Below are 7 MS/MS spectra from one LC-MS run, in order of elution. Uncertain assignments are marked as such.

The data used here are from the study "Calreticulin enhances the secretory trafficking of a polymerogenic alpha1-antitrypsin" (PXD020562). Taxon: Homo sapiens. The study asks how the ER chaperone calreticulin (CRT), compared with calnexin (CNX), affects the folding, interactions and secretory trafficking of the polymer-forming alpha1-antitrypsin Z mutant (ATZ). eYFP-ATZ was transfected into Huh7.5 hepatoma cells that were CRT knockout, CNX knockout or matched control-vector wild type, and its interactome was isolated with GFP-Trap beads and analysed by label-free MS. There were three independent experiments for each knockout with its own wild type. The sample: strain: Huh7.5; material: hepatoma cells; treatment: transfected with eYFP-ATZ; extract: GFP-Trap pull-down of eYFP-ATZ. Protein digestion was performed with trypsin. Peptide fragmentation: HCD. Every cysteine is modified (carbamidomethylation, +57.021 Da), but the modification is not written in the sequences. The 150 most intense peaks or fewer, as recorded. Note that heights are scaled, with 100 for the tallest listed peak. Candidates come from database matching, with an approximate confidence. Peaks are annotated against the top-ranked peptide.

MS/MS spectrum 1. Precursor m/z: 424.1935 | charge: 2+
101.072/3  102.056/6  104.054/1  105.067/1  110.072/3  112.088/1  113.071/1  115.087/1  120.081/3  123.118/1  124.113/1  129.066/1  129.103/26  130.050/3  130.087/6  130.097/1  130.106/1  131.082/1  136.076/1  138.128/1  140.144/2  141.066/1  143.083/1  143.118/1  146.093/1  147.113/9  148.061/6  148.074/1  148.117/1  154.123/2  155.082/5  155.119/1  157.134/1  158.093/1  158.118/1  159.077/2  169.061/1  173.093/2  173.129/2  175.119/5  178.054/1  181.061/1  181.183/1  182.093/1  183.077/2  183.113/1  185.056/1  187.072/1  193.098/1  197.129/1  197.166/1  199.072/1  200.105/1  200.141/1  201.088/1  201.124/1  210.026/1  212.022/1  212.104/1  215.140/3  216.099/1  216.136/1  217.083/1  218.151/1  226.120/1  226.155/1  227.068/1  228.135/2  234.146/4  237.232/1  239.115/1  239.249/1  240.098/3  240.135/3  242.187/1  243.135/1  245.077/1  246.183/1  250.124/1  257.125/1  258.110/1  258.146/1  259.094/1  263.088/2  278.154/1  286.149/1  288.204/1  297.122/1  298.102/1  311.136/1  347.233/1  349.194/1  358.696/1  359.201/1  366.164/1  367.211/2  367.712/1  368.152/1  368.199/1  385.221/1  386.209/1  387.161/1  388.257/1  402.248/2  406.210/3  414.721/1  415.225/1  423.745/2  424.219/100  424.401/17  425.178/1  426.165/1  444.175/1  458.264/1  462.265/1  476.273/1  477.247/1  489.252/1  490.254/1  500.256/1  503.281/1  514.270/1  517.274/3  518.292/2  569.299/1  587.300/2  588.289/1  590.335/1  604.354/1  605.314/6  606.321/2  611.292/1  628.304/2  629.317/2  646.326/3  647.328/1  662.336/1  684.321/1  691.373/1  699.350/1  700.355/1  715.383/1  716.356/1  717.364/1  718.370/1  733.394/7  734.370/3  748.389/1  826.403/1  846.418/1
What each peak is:
m/z 148.061: y1
m/z 263.088: y2
m/z 159.077: b2
m/z 258.146: b3
m/z 386.209: b4
m/z 514.270: b5
m/z 130.050: y1-H2O
m/z 245.077: y2-H2O
m/z 444.175: y4-H2O
m/z 141.066: b2-H2O
m/z 240.135: b3-H2O
m/z 368.199: b4-H2O
m/z 131.082: a2
m/z 101.072: immonium Q
m/z 102.056: immonium E
Peptide candidates:
1) GTVQQADE: 0.90
Mass error: +0.6 ppm

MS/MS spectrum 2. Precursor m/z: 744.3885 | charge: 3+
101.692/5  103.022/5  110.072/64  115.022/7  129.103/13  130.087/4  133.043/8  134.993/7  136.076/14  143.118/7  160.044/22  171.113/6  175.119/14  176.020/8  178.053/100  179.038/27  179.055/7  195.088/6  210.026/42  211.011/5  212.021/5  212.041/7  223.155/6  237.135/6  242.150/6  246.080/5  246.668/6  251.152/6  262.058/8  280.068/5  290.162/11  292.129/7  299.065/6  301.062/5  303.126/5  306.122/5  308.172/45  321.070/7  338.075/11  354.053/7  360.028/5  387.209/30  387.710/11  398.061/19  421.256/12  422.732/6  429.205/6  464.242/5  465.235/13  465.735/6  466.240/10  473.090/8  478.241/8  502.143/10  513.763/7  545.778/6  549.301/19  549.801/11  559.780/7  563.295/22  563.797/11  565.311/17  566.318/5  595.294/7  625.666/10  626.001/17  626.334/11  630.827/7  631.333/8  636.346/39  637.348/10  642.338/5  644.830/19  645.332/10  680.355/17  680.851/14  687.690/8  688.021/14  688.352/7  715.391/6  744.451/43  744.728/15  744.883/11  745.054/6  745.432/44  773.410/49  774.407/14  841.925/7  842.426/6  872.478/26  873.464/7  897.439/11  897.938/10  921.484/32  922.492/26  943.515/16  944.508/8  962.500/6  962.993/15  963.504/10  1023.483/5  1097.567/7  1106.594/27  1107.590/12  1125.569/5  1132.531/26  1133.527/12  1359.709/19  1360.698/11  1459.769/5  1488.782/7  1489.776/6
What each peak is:
m/z 175.119: y1
m/z 565.311: y4
m/z 636.346: y5
m/z 773.410: y6
m/z 387.209: y6++
m/z 872.478: y7
m/z 943.515: y8
m/z 1106.594: y9
m/z 1359.709: y12
m/z 1488.782: y13
m/z 841.925: y15++
m/z 962.500: y17++
m/z 687.690: y18+++
m/z 171.113: b2
m/z 308.172: b3
m/z 421.256: b4
m/z 465.235: b9++
m/z 513.763: b10++
m/z 1125.569: b11
m/z 563.295: b11++
m/z 644.830: b12++
m/z 680.355: b13++
m/z 897.439: y16-NH3++
m/z 290.162: b3-H2O
m/z 143.118: a2
m/z 195.088: GH internal
m/z 223.155: HL-CO internal
m/z 237.135: VH internal
m/z 242.150: LQ internal
m/z 251.152: HL internal
m/z 292.129: YQ internal
m/z 110.072: immonium H
m/z 136.076: immonium Y
m/z 387.710: y6++ isotope
m/z 465.735: b9++ isotope
m/z 563.797: b11++ isotope
m/z 566.318: y4 isotope
m/z 637.348: y5 isotope
m/z 645.332: b12++ isotope
m/z 680.851: b13++ isotope
m/z 688.021: y18+++ isotope
m/z 688.352: y18+++ 2nd isotope
m/z 774.407: y6 isotope
m/z 842.426: y15++ isotope
m/z 897.938: y16-NH3++ isotope
m/z 1107.590: y9 isotope
m/z 1489.776: y13 isotope
Peptide candidates:
1) AVHLQGHEGPVYAVHAVYQR: 0.99
Mass error: +1.8 ppm

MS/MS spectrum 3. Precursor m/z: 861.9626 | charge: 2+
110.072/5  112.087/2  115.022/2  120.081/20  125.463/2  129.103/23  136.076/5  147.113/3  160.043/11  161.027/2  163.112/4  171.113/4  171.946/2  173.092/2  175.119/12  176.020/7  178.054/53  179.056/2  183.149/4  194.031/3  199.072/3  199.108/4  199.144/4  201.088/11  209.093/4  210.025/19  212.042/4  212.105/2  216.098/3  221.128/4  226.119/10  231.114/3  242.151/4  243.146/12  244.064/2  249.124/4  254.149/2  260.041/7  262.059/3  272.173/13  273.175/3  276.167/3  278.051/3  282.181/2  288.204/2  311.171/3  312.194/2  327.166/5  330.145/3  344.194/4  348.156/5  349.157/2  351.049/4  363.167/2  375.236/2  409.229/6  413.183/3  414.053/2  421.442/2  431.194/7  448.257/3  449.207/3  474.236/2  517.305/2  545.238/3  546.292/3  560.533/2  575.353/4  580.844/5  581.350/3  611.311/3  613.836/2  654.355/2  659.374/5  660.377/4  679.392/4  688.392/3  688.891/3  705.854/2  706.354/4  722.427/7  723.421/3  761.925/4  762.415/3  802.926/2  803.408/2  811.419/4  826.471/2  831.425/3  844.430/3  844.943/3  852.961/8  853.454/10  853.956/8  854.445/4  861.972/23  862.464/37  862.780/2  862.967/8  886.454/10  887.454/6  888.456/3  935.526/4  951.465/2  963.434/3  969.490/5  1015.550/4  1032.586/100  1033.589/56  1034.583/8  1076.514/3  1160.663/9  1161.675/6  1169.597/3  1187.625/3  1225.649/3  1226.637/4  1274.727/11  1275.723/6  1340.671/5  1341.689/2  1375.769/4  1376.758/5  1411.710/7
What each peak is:
m/z 175.119: y1
m/z 276.167: y2
m/z 375.236: y3
m/z 575.353: y5
m/z 722.427: y6
m/z 935.526: y8
m/z 1032.586: y9
m/z 580.844: y10++
m/z 1274.727: y11
m/z 1375.769: y12
m/z 688.392: y12++
m/z 761.925: y13++
m/z 201.088: b2
m/z 348.156: b3
m/z 449.207: b4
m/z 330.145: b3-H2O
m/z 431.194: b4-H2O
m/z 545.238: b5-H2O
m/z 173.092: a2
m/z 852.961: p-H2O++
m/z 853.454: p-NH3++
m/z 311.171: PNV internal
m/z 344.194: TNK internal
m/z 363.167: FTN internal
m/z 112.087: immonium R-NH3
m/z 120.081: immonium F
m/z 349.157: b3 isotope
m/z 581.350: y10++ isotope
m/z 688.891: y12++ isotope
m/z 853.956: p-NH3++ isotope
m/z 1033.589: y9 isotope
m/z 1034.583: y9 2nd isotope
m/z 1275.723: y11 isotope
Peptide candidates:
1) EAFTNKPNVFTVVTR: 0.99
Mass error: +0.3 ppm

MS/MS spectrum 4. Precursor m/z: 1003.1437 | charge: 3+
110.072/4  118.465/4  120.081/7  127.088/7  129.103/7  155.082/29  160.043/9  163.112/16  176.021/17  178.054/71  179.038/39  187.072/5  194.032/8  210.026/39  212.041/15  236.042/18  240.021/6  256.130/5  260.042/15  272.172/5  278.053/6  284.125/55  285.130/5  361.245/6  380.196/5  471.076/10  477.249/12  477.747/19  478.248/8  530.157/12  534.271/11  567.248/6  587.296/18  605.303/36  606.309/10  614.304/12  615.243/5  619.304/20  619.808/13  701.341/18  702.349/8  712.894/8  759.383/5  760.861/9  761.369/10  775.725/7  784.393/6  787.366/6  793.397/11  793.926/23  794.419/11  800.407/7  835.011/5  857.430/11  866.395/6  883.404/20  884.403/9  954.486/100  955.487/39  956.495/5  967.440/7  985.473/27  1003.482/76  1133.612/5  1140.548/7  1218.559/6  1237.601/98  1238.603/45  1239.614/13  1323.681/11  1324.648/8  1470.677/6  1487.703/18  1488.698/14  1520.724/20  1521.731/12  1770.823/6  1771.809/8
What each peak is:
m/z 272.172: y2
m/z 614.304: y6
m/z 701.341: y7
m/z 800.407: y8
m/z 857.430: y9
m/z 954.486: y10
m/z 477.747: y10++
m/z 1140.548: y12
m/z 1237.601: y13
m/z 619.304: y13++
m/z 1520.724: y16
m/z 760.861: y16++
m/z 155.082: b2
m/z 477.249: b6
m/z 534.271: b7
m/z 605.303: b8
m/z 759.383: b10
m/z 1487.703: b17
m/z 1770.823: b20
m/z 587.296: b8-H2O
m/z 1470.677: b17-NH3
m/z 127.088: a2
m/z 187.072: GE internal
m/z 284.125: PGE internal
m/z 380.196: PGPQ internal
m/z 120.081: immonium F
m/z 285.130: PGE internal isotope
m/z 478.248: y10++ isotope
m/z 606.309: b8 isotope
m/z 619.808: y13++ isotope
m/z 702.349: y7 isotope
m/z 761.369: y16++ isotope
m/z 955.487: y10 isotope
m/z 956.495: y10 2nd isotope
m/z 1238.603: y13 isotope
m/z 1239.614: y13 2nd isotope
m/z 1488.698: b17 isotope
m/z 1521.731: y16 isotope
Peptide candidates:
1) GPPGPAGAPGPQGFQGNPGEPGEPGVSGPMGPR: 0.90
Mass error: +1.7 ppm

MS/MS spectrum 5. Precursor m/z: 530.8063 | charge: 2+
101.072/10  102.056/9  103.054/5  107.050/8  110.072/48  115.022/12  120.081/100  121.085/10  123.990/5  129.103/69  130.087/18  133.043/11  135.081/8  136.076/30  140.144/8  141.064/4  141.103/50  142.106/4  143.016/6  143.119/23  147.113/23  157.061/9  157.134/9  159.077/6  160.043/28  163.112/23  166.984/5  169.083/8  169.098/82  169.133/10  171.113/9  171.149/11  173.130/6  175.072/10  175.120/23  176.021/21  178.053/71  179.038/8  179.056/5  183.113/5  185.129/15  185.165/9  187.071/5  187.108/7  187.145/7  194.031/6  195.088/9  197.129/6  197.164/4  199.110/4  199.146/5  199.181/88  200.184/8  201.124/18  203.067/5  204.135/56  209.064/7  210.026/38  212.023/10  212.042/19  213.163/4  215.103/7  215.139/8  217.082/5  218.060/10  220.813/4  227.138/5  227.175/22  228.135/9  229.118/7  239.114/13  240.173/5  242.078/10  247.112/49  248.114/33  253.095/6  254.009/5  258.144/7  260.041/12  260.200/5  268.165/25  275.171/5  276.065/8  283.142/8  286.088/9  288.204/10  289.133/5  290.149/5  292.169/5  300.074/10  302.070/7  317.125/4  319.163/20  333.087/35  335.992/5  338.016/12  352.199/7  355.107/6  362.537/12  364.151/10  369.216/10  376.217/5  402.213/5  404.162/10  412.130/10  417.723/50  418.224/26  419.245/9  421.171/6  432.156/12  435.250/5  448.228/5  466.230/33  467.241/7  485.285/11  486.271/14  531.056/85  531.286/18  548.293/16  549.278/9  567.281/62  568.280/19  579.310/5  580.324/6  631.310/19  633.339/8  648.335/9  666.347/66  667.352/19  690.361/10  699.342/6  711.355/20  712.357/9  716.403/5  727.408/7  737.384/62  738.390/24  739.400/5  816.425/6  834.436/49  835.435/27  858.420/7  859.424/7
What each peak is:
m/z 147.113: y1
m/z 204.135: y2
m/z 319.163: y3
m/z 466.230: y4
m/z 567.281: y5
m/z 666.347: y6
m/z 737.384: y7
m/z 834.436: y8
m/z 417.723: y8++
m/z 227.175: b2
m/z 129.103: y1-H2O
m/z 130.087: y1-NH3
m/z 187.108: y2-NH3
m/z 648.335: y6-H2O
m/z 816.425: y8-H2O
m/z 199.181: a2
m/z 268.165: PAV internal
m/z 364.151: TFD internal
m/z 369.216: PAVT internal
m/z 421.171: TFDG internal
m/z 631.310: PAVTFD internal
m/z 120.081: immonium F
m/z 121.085: immonium F isotope
m/z 200.184: a2 isotope
m/z 418.224: y8++ isotope
m/z 568.280: y5 isotope
m/z 667.352: y6 isotope
m/z 738.390: y7 isotope
m/z 835.435: y8 isotope
Peptide candidates:
1) LLPAVTFDGK: 0.99
Mass error: +1.5 ppm

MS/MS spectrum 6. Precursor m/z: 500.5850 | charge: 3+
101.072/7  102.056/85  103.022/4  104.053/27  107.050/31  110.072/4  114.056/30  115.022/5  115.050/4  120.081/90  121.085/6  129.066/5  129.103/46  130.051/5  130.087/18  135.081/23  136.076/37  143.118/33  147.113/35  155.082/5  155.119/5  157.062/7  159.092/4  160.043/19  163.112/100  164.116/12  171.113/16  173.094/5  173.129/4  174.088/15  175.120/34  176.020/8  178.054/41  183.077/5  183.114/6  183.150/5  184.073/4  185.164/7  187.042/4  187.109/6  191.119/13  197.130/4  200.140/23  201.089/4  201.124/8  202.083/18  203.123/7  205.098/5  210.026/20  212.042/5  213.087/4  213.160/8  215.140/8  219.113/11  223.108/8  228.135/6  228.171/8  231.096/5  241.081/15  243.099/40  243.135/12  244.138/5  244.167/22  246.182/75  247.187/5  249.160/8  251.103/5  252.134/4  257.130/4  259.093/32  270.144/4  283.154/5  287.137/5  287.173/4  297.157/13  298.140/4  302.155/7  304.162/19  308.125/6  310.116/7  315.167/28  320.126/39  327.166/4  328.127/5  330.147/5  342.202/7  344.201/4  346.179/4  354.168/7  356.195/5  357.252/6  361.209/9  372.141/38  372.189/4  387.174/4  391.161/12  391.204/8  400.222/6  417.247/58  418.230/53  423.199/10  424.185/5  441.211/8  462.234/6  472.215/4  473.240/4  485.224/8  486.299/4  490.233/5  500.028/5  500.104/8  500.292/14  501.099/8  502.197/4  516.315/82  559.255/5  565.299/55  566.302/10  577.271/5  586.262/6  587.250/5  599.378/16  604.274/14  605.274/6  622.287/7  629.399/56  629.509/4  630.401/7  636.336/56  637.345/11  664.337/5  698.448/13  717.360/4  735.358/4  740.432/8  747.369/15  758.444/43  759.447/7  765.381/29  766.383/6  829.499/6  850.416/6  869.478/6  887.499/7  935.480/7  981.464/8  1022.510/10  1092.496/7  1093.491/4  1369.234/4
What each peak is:
m/z 147.113: y1
m/z 246.182: y2
m/z 361.209: y3
m/z 418.230: y4
m/z 565.299: y5
m/z 283.154: y5++
m/z 636.336: y6
m/z 765.381: y7
m/z 935.480: y9
m/z 1022.510: y10
m/z 202.083: b2
m/z 315.167: b3
m/z 622.287: b6
m/z 129.103: y1-H2O
m/z 130.087: y1-NH3
m/z 228.171: y2-H2O
m/z 400.222: y4-H2O
m/z 747.369: y7-H2O
m/z 184.073: b2-H2O
m/z 297.157: b3-H2O
m/z 298.140: b3-NH3
m/z 604.274: b6-H2O
m/z 717.360: b7-H2O
m/z 174.088: a2
m/z 287.173: a3
m/z 308.125: YSG internal
m/z 320.126: FGD internal
m/z 391.161: AFGD internal
m/z 102.056: immonium E
m/z 120.081: immonium F
m/z 136.076: immonium Y
m/z 121.085: immonium F isotope
m/z 247.187: y2 isotope
m/z 566.302: y5 isotope
m/z 605.274: b6-H2O isotope
m/z 637.345: y6 isotope
m/z 766.383: y7 isotope
Peptide candidates:
1) NSIYSGLEAFGDVK: 0.99
Mass error: +1.9 ppm

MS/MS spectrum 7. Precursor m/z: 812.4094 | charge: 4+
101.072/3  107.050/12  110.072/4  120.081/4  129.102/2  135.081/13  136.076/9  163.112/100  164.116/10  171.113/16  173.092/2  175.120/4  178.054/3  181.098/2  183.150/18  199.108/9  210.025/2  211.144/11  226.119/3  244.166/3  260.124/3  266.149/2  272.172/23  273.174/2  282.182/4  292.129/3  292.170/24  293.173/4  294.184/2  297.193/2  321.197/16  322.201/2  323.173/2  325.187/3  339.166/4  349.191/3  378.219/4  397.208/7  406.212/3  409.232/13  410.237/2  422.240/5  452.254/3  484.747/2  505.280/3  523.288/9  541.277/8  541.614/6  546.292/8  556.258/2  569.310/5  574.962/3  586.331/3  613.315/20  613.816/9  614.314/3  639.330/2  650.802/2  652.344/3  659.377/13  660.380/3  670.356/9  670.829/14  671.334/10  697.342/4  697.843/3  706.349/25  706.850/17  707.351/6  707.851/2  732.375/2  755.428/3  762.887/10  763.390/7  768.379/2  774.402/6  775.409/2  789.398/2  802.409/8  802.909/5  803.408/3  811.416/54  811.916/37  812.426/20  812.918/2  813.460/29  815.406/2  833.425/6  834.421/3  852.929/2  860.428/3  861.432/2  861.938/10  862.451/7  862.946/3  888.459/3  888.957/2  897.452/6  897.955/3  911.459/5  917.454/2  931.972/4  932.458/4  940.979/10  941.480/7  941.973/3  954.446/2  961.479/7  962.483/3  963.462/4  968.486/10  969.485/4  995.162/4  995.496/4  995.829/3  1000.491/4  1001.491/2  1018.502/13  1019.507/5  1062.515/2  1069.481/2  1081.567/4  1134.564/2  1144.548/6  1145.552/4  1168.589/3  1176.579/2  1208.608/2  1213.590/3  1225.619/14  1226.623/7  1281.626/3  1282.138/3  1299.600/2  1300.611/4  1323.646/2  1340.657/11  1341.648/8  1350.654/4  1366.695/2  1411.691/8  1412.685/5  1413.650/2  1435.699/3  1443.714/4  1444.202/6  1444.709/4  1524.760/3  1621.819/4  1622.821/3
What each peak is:
m/z 397.208: y3
m/z 199.108: y3++
m/z 1081.567: y11
m/z 541.277: y11++
m/z 1168.589: y12
m/z 1340.657: y14
m/z 670.829: y14++
m/z 1524.760: y16
m/z 762.887: y16++
m/z 861.938: b15++
m/z 129.102: y1-H2O
m/z 833.425: y8-NH3
m/z 1323.646: y14-NH3
m/z 852.929: b15-H2O++
m/z 136.076: immonium Y
m/z 671.334: y14++ isotope
m/z 763.390: y16++ isotope
Peptide candidates:
1) NNKEPIIEDILNLESSPTASGSSVSPGLYSK: 0.60